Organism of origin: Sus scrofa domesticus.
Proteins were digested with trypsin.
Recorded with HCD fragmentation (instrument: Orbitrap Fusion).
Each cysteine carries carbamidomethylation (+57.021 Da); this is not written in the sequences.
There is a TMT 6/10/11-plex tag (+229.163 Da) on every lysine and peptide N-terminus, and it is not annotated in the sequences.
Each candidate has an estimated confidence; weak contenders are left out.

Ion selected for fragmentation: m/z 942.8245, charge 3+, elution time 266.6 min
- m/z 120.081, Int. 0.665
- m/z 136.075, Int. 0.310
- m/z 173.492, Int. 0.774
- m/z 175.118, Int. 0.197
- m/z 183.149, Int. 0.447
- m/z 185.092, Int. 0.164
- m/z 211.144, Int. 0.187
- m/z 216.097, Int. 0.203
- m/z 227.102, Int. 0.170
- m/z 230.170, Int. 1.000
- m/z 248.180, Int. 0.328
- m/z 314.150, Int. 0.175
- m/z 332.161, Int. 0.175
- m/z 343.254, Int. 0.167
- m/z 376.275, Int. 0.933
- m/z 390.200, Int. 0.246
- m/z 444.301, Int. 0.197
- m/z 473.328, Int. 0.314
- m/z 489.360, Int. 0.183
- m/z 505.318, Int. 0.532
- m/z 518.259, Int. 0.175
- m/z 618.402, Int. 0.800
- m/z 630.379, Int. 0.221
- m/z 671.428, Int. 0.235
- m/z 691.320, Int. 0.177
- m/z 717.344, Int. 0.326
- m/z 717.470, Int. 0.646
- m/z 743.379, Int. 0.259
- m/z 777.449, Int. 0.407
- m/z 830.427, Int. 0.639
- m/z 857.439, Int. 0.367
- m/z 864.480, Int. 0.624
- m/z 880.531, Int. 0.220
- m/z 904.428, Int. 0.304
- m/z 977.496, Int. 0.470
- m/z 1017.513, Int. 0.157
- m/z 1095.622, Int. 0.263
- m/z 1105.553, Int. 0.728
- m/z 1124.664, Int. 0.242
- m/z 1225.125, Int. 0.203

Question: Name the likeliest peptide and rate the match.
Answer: LTWFSPEDDGGSPITNYVIEK (99%)

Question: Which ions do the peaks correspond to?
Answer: 376.275 (y1+), 505.318 (y2+), 618.402 (y3+), 717.470 (y4+), 880.531 (y5+), 1095.622 (y7+), 343.254 (b1+), 444.301 (b2+), 630.379 (b3+), 777.449 (b4+), 864.480 (b5+), 183.149 (internal-PI-CO), 185.092 (internal-SP), 211.144 (internal-PI), 216.097 (internal-TN), 227.102 (internal-PE), 314.150 (internal-FSP-H2O), 332.161 (internal-FSP), 120.081 (immonium F), 136.075 (immonium Y), 230.170 (whole tag)